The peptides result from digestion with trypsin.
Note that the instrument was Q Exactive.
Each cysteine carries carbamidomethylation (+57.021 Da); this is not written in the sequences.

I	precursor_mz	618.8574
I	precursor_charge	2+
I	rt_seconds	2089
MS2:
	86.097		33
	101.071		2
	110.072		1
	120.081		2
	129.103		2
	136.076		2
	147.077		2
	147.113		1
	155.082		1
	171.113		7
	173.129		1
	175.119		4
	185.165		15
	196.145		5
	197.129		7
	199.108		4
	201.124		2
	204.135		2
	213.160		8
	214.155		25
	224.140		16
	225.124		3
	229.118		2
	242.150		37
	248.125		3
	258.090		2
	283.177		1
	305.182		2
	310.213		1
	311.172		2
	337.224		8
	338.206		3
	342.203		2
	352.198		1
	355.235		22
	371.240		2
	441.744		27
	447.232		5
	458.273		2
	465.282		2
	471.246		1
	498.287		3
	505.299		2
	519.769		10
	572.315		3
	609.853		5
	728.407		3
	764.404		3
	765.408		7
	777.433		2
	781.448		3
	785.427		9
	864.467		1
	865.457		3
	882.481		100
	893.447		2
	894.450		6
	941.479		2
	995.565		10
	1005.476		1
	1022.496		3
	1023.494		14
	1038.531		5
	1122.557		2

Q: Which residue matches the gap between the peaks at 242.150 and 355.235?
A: A gap of 113.085 fits leucine or isoleucine (L/I), residue mass 113.084.

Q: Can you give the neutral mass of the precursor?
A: It is 1235.700 Da, since (m/z − 1.00728) × 2 gives that value.

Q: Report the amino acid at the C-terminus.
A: Arginine, i.e. R.

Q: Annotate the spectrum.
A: imm(L/I) = 86.097, a1 = 101.071, int(PG) = 155.082, y1 = 175.119, int(PV) = 197.129, a2 = 214.155, b2-H2O = 224.140, b2-NH3 = 225.124, b2 = 242.150, int(PGGV) = 311.172, b3-H2O = 337.224, b3-NH3 = 338.206, b3 = 355.235, y3 = 371.240, y9++ = 441.744, y4 = 458.273, y10++ = 498.287, y5 = 572.315, parent-H2O++ = 609.853, y7 = 728.407, y8 = 785.427, y9-H2O = 864.467, y9-NH3 = 865.457, y9 = 882.481, y10 = 995.565

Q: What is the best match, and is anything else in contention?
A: QLIPGGVNSPVR
Chance of being right: 99%
Probably co-isolated: IVEEFGIGTNR (2+), giving b2 = 213.160, b3 = 342.203, y4 = 447.232, b4 = 471.246, y7 = 764.404, y8 = 893.447, y9 = 1022.496